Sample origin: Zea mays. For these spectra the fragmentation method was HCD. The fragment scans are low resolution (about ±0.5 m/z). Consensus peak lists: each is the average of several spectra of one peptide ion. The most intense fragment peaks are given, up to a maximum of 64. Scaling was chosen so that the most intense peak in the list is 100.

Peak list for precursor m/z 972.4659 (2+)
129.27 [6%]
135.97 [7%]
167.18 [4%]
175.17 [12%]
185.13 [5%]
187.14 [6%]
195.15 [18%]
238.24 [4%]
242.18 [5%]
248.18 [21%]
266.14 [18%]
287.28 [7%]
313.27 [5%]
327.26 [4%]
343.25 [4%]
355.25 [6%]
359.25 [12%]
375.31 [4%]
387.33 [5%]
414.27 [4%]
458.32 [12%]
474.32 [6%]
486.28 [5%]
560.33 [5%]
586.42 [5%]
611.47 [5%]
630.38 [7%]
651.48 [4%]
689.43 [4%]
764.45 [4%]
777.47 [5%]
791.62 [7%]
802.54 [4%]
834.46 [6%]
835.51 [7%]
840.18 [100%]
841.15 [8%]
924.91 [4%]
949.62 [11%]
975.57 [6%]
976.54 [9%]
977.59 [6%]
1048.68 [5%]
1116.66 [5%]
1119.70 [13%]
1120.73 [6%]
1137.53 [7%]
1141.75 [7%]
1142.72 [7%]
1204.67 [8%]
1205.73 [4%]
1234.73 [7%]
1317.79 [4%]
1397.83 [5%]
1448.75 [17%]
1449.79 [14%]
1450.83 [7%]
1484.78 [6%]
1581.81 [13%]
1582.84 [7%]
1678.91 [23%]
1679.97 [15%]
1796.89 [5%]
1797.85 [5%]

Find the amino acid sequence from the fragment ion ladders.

At charge 2+, a precursor m/z of 972.4659 gives a neutral mass of 1942.917 Da.

y-ion series, C-terminus onward, starting at 19.018 (water plus a proton):
y1 175.17: +156.15 = R
y3 375.31: +200.14 = a gap (could be A + E, or C + P, or L/I + S, or T + V, in either order)
y5 651.48: +276.17 = a gap (could be E + F, or E + M(+15.99), or L/I + Y, in either order)
y6 764.45: +112.97 = L/I
y7 835.51: +71.06 = A
y8 949.62: +114.11 = N
y9 1048.68: +99.06 = V
y10 1119.70: +71.02 = A
y11 1234.73: +115.03 = D
y12 1397.83: +163.10 = Y
y13 1484.78: +86.95 = S
y14 1581.81: +97.03 = P
y15 1678.91: +97.10 = P
Last y ion to MH+: 265.01 = a gap (could be H + K/Q, in either order)

For the b series, read from the N-terminus and start from a proton (1.007):
b2 195.15: +194.14 = a gap (could be G + H, or P + P, in either order)
b3 266.14: +70.99 = A

From these steps alone: [194.14 Da]APPSYDAVNAL[276.17 Da][200.14 Da]R. Leu and Ile weigh the same, so both are written L.

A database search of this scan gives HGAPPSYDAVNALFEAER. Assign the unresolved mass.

HG accounts for the 194.14 gap (calc. 194.080).
FE accounts for the 276.17 gap (calc. 276.111).
AE accounts for the 200.14 gap (calc. 200.080).
Its calculated mass is 1942.917 Da, and the precursor gives 1942.917.

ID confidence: 0.99
What each peak is: y15++ at 840.18; y15+ at 1678.91; b3-H2O+ at 248.18; b2+ at 195.15; b3+ at 266.14; y15+ isotope at 1679.97; y10+ at 1119.70; y14+ at 1581.81; y1+ at 175.17; y8+ at 949.62; y2-NH3+ at 287.28; y14++ at 791.62; y7+ at 835.51; y14+ isotope at 1582.84; y11+ at 1234.73; y10+ isotope at 1120.73; y13+ at 1484.78; y9+ at 1048.68; y10++ at 560.33; y12+ at 1397.83; y4-H2O+ at 486.28; y6+ at 764.45; a2+ at 167.18; y5+ at 651.48; y3+ at 375.31; a3+ at 238.24